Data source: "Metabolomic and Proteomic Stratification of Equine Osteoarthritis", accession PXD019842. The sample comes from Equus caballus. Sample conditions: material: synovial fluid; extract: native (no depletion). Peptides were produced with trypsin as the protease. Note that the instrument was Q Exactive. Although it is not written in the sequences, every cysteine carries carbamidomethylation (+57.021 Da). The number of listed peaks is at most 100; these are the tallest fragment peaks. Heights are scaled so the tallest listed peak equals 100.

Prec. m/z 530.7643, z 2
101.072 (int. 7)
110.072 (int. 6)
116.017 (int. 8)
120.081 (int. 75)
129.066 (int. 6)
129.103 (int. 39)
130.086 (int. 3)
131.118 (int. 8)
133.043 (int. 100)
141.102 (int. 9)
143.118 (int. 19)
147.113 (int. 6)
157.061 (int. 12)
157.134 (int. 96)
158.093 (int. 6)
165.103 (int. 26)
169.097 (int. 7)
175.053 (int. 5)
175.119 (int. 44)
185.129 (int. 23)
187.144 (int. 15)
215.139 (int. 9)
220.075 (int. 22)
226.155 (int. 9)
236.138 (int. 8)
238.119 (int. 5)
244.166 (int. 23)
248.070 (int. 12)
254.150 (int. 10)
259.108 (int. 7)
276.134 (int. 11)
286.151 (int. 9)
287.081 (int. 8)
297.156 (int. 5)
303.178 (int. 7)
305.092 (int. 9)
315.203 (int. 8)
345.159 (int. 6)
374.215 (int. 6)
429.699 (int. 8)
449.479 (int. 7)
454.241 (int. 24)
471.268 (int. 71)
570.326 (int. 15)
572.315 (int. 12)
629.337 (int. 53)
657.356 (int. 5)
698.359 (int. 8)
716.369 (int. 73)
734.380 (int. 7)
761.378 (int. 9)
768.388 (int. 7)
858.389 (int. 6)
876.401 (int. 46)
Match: ALCSGTPAQR
Conf.: 99%
Molecular formula: C42H73N15O15S
Monoisotopic mass: 1059.5131 Da
Mass error: +0.9 ppm
Share of listed intensity explained: 65%
Cleavages seen: 8 of 9
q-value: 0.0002
Precursor neutral mass: 1059.514 Da
Order not shown by the fragments: A1-L2
Fragment matches: 133.043 -> immonium C(cam) | 157.134 -> a2 | 716.369 -> y7 | 471.268 -> y4 | 629.337 -> y6 | 876.401 -> y8 | 175.119 -> y1 | 454.241 -> y4-NH3 | 185.129 -> b2 | 220.075 -> internal CS-CO | 248.070 -> internal CS | 572.315 -> y5 | 305.092 -> internal CSG | 286.151 -> y2-NH3 | 141.102 -> internal PA-CO | 429.699 -> y8-H2O^2 | 287.081 -> internal CSG-H2O | 698.359 -> y7-H2O | 169.097 -> internal PA | 303.178 -> y2 | 101.072 -> immonium Q | 858.389 -> y8-H2O | 158.093 -> y1-NH3 | 345.159 -> b3 | 374.215 -> y3 | 297.156 -> internal PAQ